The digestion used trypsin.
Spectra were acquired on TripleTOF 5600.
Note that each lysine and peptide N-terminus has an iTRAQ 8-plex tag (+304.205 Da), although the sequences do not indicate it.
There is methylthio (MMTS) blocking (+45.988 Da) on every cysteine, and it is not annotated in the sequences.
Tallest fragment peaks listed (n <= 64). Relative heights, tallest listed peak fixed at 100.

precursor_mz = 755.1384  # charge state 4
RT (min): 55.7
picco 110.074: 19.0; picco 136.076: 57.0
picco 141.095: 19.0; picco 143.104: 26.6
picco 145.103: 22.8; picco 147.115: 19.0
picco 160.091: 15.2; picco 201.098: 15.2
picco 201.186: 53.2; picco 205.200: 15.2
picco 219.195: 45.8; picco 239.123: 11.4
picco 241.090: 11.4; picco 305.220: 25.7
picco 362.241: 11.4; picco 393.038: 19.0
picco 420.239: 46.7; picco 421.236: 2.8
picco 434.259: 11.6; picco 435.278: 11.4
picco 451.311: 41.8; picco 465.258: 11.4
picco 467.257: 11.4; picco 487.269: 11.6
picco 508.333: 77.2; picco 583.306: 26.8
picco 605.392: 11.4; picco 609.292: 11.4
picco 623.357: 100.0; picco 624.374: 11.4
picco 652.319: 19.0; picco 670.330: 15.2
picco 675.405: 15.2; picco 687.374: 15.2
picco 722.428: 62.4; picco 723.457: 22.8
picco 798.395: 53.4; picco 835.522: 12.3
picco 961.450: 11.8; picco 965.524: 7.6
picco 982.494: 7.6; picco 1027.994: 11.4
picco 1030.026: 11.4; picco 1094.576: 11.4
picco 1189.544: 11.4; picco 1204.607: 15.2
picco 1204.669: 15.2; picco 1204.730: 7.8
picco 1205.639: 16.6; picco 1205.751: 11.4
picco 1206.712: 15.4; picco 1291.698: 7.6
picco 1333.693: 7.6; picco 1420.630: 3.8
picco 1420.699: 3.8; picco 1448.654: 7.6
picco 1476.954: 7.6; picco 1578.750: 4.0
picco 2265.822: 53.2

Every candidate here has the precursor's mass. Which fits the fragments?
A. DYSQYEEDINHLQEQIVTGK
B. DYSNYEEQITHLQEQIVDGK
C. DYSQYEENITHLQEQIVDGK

C

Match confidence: near certain
Peak labels: [(110.074, "imm(H)"), (136.076, "imm(Y)"), (420.239, "b(1)"), (451.311, "y(1)"), (508.333, "y(2)"), (583.306, "b(2)"), (623.357, "y(3)"), (652.319, "b(3)-H2O"), (670.330, "b(3)"), (722.428, "y(4)"), (798.395, "b(4)"), (835.522, "y(5)"), (961.450, "b(5)"), (1027.994, "b(14)^2"), (1189.544, "b(17)-NH3^2")]